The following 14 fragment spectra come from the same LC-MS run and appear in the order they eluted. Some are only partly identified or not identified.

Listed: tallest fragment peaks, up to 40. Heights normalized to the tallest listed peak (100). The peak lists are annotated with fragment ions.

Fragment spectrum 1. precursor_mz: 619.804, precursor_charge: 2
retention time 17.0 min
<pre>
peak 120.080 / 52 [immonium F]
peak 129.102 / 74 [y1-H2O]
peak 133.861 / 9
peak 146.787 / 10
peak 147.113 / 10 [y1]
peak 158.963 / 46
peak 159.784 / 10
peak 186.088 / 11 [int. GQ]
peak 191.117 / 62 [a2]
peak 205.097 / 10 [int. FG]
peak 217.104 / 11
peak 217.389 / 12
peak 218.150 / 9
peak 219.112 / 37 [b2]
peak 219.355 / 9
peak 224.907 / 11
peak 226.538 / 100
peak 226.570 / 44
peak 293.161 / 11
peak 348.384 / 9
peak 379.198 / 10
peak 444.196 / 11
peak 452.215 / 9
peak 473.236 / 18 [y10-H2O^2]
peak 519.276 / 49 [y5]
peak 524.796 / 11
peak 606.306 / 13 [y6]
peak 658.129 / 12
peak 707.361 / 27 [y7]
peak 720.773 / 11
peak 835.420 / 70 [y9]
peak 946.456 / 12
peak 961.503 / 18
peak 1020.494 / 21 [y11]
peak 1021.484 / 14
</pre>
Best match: AFGQGATSPSTSK (confidence 99%)
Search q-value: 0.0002

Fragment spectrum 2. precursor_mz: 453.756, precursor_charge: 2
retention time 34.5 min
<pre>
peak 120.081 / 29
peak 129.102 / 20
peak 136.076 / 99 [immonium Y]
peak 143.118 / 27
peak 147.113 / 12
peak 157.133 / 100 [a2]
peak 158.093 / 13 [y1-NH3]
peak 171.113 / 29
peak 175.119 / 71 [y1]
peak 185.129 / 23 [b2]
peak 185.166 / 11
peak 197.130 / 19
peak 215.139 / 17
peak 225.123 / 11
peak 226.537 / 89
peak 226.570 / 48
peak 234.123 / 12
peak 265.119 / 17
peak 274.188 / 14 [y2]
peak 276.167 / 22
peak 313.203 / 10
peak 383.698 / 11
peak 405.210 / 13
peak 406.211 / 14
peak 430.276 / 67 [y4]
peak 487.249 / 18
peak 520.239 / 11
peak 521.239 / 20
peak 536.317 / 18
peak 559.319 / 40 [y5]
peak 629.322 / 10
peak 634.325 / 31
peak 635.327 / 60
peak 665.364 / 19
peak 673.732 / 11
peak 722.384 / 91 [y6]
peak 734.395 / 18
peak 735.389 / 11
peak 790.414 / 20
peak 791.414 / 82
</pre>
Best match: ALYEGVVR (confidence 99%)
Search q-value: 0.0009

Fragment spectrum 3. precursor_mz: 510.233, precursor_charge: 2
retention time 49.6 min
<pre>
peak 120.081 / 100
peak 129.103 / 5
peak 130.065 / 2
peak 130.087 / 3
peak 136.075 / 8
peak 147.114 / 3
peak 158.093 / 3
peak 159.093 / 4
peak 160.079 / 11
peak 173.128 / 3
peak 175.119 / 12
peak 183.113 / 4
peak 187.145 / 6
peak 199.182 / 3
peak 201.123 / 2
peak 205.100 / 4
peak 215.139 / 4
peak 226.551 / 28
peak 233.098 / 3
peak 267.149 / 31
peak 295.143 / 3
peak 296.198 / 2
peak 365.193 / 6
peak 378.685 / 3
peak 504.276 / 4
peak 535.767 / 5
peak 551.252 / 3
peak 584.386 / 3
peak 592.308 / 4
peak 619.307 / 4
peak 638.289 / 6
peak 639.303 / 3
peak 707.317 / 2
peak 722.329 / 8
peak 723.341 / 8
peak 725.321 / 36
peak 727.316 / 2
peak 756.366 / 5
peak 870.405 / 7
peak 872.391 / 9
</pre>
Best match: unidentified

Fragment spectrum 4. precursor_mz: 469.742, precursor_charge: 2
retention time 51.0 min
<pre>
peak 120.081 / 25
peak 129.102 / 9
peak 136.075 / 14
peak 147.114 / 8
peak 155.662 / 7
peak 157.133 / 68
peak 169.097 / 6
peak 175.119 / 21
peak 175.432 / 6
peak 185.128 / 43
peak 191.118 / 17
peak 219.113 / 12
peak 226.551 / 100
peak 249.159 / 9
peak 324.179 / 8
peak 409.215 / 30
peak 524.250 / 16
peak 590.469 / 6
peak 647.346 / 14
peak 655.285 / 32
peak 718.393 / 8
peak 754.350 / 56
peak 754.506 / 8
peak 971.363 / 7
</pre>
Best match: unassigned

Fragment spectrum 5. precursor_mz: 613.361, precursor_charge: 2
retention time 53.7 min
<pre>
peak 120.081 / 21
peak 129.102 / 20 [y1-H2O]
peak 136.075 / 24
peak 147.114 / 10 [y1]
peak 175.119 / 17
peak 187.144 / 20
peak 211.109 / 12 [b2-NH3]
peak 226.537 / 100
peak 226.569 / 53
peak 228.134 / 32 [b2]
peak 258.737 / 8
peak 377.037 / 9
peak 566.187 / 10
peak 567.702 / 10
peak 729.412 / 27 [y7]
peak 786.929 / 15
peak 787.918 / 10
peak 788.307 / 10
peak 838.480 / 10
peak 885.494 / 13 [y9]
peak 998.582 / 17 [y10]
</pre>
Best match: VQLGVPLTAAEK (confidence 90%)
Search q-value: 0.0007

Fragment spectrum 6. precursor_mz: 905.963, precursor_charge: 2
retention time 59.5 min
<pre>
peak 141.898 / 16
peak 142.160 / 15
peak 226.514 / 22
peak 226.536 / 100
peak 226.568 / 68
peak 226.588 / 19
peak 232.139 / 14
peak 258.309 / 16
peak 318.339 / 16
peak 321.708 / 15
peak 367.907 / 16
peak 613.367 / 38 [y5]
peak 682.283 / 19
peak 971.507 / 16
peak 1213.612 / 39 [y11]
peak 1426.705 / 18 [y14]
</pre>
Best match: AIAEGGVGGEEEVPLEVR (confidence 60%)

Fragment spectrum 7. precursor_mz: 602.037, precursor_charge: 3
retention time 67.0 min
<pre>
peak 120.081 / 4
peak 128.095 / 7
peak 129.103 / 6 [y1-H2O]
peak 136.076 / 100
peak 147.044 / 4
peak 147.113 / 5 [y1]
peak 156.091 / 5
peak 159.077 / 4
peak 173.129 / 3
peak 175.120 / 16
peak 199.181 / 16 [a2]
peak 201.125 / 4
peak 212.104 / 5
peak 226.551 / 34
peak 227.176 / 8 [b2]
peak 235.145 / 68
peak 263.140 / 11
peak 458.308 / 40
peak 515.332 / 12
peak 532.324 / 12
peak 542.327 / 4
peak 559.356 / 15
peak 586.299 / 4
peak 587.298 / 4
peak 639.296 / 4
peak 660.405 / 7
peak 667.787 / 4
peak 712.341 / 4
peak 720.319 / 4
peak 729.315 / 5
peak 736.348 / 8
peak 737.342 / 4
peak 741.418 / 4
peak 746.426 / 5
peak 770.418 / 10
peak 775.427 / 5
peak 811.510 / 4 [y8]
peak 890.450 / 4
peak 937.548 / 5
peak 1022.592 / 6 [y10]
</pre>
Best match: IILLSLEPNPGAKPTLK (confidence 40%)

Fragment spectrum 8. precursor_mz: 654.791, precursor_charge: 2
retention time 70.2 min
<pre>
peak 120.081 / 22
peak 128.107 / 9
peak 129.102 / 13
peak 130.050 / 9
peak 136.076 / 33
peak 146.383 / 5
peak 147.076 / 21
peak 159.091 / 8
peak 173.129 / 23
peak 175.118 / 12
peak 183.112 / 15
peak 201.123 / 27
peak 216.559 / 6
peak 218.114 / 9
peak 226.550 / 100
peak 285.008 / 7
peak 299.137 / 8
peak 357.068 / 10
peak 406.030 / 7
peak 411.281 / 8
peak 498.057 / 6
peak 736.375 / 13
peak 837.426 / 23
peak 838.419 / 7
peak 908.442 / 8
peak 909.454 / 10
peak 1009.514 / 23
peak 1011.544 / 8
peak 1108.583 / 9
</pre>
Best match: unknown

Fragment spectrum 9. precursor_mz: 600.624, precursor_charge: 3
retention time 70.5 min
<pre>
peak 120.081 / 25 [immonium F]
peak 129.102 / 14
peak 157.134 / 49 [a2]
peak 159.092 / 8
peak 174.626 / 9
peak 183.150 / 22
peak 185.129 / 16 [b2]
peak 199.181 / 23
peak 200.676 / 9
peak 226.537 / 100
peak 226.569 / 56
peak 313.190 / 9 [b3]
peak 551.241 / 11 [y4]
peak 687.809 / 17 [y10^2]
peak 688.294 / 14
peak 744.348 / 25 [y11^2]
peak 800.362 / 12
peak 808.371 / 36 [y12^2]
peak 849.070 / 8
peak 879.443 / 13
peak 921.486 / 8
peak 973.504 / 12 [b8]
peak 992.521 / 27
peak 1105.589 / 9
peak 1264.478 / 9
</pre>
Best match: AIQIFRDEFEMNMR (confidence 90%)
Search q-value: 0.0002

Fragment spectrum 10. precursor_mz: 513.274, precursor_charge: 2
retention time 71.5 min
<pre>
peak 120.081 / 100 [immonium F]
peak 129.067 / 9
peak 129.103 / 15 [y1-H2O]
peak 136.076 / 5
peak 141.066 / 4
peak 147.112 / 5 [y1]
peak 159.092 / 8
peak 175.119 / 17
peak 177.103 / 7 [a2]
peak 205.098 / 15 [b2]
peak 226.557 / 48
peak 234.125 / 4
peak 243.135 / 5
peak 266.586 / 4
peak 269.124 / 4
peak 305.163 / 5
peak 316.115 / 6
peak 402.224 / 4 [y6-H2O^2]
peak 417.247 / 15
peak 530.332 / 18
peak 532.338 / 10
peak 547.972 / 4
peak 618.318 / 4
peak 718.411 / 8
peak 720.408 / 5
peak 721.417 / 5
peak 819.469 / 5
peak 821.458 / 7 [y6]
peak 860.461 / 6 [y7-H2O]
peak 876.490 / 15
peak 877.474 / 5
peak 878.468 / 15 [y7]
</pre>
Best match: FGEFERIK (confidence 60%)

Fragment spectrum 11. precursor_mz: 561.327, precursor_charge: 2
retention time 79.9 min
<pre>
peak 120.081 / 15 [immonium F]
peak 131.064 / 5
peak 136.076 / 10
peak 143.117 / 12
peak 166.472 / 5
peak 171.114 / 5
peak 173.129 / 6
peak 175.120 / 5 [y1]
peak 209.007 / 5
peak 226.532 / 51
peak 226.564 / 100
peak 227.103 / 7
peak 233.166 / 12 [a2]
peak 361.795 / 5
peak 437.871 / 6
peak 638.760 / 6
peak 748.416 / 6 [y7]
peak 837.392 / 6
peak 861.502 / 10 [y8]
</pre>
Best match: IFLNAAGFLR (confidence 75%)

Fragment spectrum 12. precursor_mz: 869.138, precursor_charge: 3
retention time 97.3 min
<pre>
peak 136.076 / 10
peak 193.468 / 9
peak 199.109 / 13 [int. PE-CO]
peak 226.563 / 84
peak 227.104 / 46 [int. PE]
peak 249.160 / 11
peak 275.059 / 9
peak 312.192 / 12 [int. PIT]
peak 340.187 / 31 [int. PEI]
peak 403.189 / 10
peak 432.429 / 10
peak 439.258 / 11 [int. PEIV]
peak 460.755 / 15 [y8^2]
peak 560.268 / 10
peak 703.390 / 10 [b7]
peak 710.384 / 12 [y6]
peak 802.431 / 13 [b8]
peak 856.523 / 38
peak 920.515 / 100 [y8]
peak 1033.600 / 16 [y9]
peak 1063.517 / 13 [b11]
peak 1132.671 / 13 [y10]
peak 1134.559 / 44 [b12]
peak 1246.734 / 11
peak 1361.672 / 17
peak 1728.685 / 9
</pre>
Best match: IGGTFVQVGM[+15.9949]GAPEIVLPITTM[+15.9949]LTK (confidence 90%)
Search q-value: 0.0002

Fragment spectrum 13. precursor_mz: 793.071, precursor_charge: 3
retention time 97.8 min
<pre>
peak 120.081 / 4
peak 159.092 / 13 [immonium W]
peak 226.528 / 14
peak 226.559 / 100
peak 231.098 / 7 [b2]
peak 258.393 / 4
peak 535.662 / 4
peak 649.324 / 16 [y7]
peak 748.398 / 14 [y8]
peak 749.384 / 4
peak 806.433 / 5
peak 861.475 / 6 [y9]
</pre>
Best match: TEVTSLVQDAASGAWLVGTGGTTR (confidence 60%)

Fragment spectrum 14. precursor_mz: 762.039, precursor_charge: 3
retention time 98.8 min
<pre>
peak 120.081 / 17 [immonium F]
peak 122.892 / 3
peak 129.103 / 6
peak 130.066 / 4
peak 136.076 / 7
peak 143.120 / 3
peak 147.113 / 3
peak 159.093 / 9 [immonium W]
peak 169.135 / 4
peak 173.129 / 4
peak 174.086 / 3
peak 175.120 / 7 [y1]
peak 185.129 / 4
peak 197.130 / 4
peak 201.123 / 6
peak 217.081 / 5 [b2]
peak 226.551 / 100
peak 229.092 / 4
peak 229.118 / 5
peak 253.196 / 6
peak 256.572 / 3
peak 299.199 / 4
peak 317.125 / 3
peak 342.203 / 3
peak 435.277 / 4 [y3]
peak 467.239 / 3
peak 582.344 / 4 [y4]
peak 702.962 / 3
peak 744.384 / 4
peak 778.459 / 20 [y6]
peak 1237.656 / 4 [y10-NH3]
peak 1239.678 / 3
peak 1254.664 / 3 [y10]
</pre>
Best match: TDEGNLDWVFNNTPVFFIR (confidence 90%)
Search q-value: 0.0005

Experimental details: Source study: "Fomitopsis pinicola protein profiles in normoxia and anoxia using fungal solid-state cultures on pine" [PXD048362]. The specimen is from Fomitopsis pinicola. Peptides were generated by digestion with trypsin. The spectra were recorded on Orbitrap Exploris 480.